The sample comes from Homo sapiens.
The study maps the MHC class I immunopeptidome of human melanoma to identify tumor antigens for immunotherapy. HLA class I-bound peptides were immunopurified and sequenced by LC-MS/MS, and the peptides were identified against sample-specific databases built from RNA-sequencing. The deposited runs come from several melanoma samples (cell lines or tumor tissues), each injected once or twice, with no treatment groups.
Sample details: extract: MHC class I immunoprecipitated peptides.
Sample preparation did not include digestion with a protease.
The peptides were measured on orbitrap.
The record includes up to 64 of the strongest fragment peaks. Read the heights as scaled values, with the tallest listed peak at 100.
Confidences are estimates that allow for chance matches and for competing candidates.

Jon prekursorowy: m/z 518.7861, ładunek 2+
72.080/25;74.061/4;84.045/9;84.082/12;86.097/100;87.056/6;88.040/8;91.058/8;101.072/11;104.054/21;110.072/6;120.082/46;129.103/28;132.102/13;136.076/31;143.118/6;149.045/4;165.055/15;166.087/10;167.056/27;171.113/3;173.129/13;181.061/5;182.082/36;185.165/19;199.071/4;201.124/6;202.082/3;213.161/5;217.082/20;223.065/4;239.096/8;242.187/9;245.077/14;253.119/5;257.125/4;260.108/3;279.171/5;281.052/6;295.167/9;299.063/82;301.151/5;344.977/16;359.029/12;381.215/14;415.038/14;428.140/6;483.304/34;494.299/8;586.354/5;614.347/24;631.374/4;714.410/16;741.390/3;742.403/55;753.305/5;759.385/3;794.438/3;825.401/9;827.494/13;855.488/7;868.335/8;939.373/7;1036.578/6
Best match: RVVGAMQLY
Estimated probability: 0.98
Also possible: none close
Calculated mass: 1035.5535 Da | Error: +4.0 ppm | Intensity explained: 43%
Labelled peaks: 72.08 [imm. V] | 84.05 [imm. Q-NH3] | 86.10 [imm. L/I] | 101.07 [imm. Q] | 104.05 [imm. M] | 136.08 [imm. Y] | 182.08 [y1+] | 260.11 [int GAM] | 295.17 [y2+] | 483.30 [b5+] | 586.35 [a6+] | 614.35 [b6+] | 714.41 [a7+] | 742.40 [b7+] | 827.49 [a8+] | 855.49 [b8+]